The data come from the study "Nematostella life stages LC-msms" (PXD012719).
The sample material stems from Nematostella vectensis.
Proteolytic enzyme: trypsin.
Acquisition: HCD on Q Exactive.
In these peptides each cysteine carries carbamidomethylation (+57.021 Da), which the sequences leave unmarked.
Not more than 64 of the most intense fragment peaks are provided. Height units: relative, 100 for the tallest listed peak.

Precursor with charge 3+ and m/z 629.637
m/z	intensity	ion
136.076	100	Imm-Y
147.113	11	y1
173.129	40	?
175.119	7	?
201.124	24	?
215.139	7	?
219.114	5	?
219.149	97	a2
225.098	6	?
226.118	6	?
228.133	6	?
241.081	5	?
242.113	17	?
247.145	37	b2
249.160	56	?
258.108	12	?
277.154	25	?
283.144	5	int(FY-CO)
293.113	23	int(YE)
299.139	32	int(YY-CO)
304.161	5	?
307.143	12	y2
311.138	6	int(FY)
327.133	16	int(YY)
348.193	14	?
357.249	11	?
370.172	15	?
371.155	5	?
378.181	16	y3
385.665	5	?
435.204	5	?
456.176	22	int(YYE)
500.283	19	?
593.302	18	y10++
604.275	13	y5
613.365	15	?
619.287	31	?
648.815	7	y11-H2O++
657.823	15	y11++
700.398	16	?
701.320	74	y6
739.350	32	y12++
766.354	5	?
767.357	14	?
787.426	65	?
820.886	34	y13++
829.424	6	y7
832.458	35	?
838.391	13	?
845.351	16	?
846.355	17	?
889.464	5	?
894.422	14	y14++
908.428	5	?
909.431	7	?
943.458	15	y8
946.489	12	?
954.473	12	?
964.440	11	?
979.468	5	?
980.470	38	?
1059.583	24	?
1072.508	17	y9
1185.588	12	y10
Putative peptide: VFYYEIENKPPEACK
Assignment confidence: 0.99
PTMs: only the fixed ones | Elemental formula: C87H127N19O26S | Calculated monoisotopic mass: 1885.8920 Da | Intensity explained: 50% | Backbone bonds with an ion: 13 of 14 | Source protein: 14-3-3 domain-containing protein (NEMVEDRAFT_v1g165473, A7S252) | Precursor neutral mass: 1885.889 Da